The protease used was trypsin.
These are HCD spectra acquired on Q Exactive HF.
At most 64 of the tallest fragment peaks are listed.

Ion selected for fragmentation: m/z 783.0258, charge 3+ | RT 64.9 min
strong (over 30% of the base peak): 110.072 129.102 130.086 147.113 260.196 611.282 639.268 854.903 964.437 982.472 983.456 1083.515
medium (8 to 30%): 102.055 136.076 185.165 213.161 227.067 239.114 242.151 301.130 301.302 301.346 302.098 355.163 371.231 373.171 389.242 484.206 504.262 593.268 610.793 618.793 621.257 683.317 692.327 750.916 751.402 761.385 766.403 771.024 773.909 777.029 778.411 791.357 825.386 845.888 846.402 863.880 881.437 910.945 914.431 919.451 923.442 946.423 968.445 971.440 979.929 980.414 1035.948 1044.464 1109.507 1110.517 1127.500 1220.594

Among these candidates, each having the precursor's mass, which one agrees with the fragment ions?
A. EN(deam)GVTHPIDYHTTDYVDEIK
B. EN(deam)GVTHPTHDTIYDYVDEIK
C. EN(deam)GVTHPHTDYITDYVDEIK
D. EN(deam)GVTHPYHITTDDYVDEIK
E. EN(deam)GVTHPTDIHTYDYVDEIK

Answer: A, EN(deam)GVTHPIDYHTTDYVDEIK. How many b and y ions match? 22 for A, 14 for B, 16 for C, 14 for D and 14 for E.

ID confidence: 0.95
Assigned peaks:
a1	102.055
immonium H	110.072
y1-H2O	129.102
y1-NH3	130.086
immonium Y	136.076
y1	147.113
b2-H2O	227.067
TH internal	239.114
y2	260.196
YH internal	301.130
b3	302.098
y3-H2O	371.231
N(deam)GVT internal	373.171
y3	389.242
b5-H2O	484.206
y4	504.262
y10(2+)	610.793
a6	611.282
b6-H2O	621.257
b6	639.268
b12(2+)	683.317
y11(2+)	692.327
y6	766.403
precursor-H2O(3+)	777.029
b14(2+)	791.357
y14-H2O(2+)	845.888
y14-NH3(2+)	846.402
y14(2+)	854.903
b15-H2O(2+)	863.880
y7	881.437
y15-H2O(2+)	914.431
y15(2+)	923.442
b9-H2O	946.423
b9	964.437
b17(2+)	979.929
y8	982.472
b18-NH3(2+)	1035.948
b18(2+)	1044.464
y9	1083.515
y19(2+)	1109.507
b10	1127.500
y10	1220.594